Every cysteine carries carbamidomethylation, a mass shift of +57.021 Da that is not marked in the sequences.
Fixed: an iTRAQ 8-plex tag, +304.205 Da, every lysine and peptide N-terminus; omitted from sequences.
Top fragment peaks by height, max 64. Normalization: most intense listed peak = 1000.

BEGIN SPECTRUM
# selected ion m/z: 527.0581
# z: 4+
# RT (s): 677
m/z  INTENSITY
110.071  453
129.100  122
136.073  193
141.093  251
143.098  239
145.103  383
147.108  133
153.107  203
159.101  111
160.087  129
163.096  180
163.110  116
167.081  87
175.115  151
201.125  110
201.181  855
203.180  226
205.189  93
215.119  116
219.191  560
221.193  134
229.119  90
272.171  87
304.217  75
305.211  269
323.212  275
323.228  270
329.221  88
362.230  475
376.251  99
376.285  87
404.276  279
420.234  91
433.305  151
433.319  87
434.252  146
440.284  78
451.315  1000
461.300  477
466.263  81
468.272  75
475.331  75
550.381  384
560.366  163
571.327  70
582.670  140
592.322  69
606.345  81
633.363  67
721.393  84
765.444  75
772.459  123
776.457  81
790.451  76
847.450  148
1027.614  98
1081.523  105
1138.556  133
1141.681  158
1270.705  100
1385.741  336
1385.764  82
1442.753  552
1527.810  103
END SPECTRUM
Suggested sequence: VAVRPEANEDGIVK (prob. 0.99)
Theoretical neutral mass: 2104.2102 Da; Precursor mass error: -3.3 ppm; Matched intensity: 28%; Cleavages seen: 8 of 13; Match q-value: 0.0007; Precursor neutral mass: 2104.203 Da
Peak identities: 451.315 y1+ | 1442.753 b11+ | 550.381 y2+ | 1385.741 b10+ | 404.276 b1+ | 305.211 tag ion | 1141.681 b8+ | 433.305 y1-H2O+ | 1270.705 b9+ | 1027.614 b7+ | 376.285 a1+ | 571.327 b8++

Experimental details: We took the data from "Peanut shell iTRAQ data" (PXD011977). In terms of species, the sample is from Arachis hypogaea. The proteins were cleaved with trypsin. Spectrometer: TripleTOF 5600.